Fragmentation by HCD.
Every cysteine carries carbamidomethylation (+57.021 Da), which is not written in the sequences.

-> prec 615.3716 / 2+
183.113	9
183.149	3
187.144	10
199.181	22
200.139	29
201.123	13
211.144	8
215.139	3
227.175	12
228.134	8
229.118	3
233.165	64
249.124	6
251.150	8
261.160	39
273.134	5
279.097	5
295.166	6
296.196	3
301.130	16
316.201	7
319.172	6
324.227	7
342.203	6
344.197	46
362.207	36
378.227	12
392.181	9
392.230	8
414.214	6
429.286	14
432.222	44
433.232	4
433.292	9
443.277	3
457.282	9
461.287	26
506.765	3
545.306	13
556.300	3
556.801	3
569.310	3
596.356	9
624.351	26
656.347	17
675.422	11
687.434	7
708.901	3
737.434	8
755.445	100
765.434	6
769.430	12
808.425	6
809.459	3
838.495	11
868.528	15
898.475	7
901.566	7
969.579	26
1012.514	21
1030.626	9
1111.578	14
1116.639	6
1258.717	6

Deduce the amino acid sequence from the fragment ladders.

For precursor m/z 615.3716 and charge 2+: neutral mass 1228.729 Da.

y ladder, read from the C-terminal end, beginning with water plus a proton (19.018):
y2 295.166: +276.148 = a gap that fits L/I + Y (order open)
y3 432.222: +137.056 = H
y4 545.306: +113.084 = L/I
y6 755.445: +210.139 = a gap that fits L/I + P (order open)
y7 868.528: +113.083 = L/I
y8 969.579: +101.051 = T
y9 1116.639: +147.060 = F
The whole peptide (MH+) lies 113.10 above the last y ion, matching L/I

b-ion series, N-terminus onward, starting at 1.007 (a proton):
b2 261.160: +260.153 = a gap that fits F + L/I (order open)
b3 362.207: +101.047 = T

What the steps support is LFTL<210.139>LH<276.148>; they leave the rest open. L stands for leucine or isoleucine, which have the same mass.

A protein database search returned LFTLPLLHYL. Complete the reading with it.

The gap of 210.139 is PL, calculated 210.137.
The gap of 276.148 is YL, calculated 276.147.
Calculated mass 1228.722 Da; observed 1228.729 Da.

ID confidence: 99%
Fragment assignments:
755.445,y6
233.165,a2
344.197,b3-H2O
432.222,y3
261.160,b2
362.207,b3
461.287,PLLH internal
624.351,PLLHY internal
969.579,y8
199.181,LL-CO internal
301.130,HY internal
868.528,y7
545.306,y4
378.227,y6++
227.175,LL internal
187.144,TL-CO internal
457.282,b4-H2O
251.150,LH internal
211.144,LP internal
324.227,LPL internal
414.214,y3-H2O
249.124,FT internal
295.166,y2
1116.639,y9
273.134,HY-CO internal
183.149,LP-CO internal
215.139,TL internal